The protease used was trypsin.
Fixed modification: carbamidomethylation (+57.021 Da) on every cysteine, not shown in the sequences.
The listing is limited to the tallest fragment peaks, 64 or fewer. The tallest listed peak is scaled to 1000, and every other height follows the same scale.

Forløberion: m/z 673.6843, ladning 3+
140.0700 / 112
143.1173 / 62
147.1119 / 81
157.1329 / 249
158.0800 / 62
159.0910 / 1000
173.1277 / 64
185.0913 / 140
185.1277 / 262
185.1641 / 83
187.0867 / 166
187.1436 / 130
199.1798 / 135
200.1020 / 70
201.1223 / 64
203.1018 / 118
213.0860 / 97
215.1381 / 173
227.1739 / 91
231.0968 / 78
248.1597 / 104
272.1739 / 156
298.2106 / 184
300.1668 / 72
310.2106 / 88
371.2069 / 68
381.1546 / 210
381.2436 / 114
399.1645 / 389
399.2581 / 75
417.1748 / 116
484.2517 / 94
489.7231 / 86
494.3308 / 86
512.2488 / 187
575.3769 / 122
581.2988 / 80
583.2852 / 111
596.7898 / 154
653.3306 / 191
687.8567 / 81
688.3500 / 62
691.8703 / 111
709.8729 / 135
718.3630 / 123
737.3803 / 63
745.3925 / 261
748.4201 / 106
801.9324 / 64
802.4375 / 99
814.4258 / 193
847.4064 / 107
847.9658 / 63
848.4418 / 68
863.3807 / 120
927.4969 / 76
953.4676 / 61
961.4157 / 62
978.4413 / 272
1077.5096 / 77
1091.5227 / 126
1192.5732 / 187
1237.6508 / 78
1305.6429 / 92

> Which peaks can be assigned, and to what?
159.0910 (imm W), 399.1645 (b3-H2O), 978.4413 (y8), 185.1277 (int. LA), 745.3925 (y13(2+)), 157.1329 (int. LA-CO), 653.3306 (y11(2+)), 512.2488 (b4-H2O), 1192.5732 (y10), 298.2106 (int. LAL), 215.1381 (int. LT), 272.1739 (int. WL-CO), 596.7898 (y10(2+)), 709.8729 (y12(2+)), 199.1798 (int. LL-CO), 187.1436 (int. LT-CO), 1091.5227 (y9), 718.3630 (y6), 203.1018 (a2), 417.1748 (b3), 583.2852 (b5-H2O), 847.4064 (y7), 802.4375 (y14(2+) M+1), 213.0860 (b2-H2O), 227.1739 (int. LL), 489.7231 (y8(2+)), 581.2988 (y5), 231.0968 (b2), 399.2581 (int. ALLT), 300.1668 (int. WL), 371.2069 (int. WLA), 801.9324 (y14(2+)), 961.4157 (y8-NH3)

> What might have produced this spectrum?
ETWLALLTIMEHTLNHP (very strong, 99%)

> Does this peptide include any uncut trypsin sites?
No.

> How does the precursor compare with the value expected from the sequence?
Theory gives m/z 673.6838; the error is then +0.8 ppm.